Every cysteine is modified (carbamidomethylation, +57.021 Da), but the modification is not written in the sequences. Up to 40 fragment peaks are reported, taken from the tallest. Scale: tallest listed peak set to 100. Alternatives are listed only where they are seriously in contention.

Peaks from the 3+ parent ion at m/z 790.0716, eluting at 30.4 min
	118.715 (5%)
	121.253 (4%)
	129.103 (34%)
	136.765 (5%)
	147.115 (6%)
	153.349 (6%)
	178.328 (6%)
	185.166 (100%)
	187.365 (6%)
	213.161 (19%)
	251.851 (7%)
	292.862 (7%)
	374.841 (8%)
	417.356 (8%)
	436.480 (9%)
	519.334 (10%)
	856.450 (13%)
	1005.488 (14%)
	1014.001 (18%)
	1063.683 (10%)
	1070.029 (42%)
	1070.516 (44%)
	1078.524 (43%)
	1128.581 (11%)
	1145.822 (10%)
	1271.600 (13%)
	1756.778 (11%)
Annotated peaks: 147.115 (y1+), 519.334 (y4+), 1005.488 (y8+), 1271.600 (y10+), 856.450 (y14++), 1014.001 (y17++), 1078.524 (y18++), 213.161 (b2+), 129.103 (y1-H2O+), 1070.029 (y18-NH3++), 185.166 (a2+)
Potential peptides: {"LVESNNAQIKHENEQDMLKK": "90%"}
Modified residues: none
Chemical formula: C99H166N30O35S
Mass error: +3.3 ppm
From protein: Cilia- and flagella-associated protein 53 (CFAP53, Q96M91)
Protein positions: 258-277
Precursor neutral mass: 2367.193 Da
Order taken from the database: L1-V2, S4-N6, A7-K10, H11-E12, N13-D16, M17-K19

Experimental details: Species of origin: Homo sapiens. The protease used was trypsin. Method used for fragmentation: HCD.